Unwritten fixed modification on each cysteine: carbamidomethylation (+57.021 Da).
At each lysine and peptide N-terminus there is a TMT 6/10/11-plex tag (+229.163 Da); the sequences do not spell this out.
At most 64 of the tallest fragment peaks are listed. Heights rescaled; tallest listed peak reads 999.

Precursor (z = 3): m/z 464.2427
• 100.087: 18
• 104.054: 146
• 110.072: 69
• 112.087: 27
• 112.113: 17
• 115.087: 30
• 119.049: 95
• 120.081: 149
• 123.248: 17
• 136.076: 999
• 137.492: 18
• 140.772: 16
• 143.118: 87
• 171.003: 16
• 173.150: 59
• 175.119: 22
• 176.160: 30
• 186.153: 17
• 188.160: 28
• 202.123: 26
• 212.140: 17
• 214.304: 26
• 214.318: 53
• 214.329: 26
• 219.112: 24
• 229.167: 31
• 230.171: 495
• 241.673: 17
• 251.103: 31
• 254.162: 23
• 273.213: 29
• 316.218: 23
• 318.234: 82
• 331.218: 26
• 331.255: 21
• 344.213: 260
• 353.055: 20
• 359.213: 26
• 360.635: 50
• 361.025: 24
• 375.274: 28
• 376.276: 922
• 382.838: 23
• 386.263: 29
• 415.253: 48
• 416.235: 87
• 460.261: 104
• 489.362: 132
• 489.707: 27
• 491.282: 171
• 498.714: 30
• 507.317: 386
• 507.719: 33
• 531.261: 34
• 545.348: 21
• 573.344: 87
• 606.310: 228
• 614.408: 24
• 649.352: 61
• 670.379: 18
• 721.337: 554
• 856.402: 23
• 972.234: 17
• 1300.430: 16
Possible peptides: {"NFDDYMK": "confident, 98%"}
Modified residues: only the fixed ones; Monoisotopic mass: 1389.7004 Da; Explained intensity: 70%; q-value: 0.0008
What each peak is: y1 (376.276); y2 (507.317); y2^2+ (254.162); y3 (670.379); b1 (344.213); b2 (491.282); b3 (606.310); b4 (721.337); a1 (316.218); immonium M (104.054); immonium F (120.081); immonium Y (136.076); cleaved tag (230.171)

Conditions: The sample analysed here came from Mus musculus. Sample details: material: skeletal muscle. Protein digestion was performed with trypsin. Spectrometer: Q Exactive HF.